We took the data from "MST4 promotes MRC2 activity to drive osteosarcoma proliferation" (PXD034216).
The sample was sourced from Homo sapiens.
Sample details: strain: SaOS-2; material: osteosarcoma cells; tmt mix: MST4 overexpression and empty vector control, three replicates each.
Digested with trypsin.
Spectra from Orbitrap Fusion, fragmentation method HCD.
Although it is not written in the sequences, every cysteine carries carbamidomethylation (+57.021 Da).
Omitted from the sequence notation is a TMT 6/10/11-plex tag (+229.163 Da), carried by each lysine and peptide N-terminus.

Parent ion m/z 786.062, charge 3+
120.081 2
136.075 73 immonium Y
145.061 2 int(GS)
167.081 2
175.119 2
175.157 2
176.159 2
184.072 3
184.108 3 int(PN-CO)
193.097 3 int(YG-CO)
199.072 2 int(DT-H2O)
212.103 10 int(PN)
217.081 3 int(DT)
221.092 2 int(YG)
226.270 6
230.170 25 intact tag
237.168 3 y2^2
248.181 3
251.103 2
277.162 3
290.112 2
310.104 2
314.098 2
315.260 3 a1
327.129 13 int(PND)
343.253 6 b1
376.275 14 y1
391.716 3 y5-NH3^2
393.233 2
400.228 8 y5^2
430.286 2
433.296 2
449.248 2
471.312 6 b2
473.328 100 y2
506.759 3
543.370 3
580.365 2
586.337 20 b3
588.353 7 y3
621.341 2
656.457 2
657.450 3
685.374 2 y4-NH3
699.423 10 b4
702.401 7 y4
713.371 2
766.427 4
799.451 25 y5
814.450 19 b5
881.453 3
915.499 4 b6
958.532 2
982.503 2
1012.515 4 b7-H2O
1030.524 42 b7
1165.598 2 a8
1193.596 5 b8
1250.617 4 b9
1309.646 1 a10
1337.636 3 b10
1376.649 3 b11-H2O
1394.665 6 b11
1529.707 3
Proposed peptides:
  LQDLDTDYGSGYPNDPK	almost certain, 99%
Modified residues: only the fixed ones
Theoretical neutral mass: 2355.1636 Da
Backbone bonds with an ion: 16 of 16
From protein: Ribonuclease H2 subunit A (RNASEH2A, O75792)
Residues: 199-215
Residues the ladder does not order: none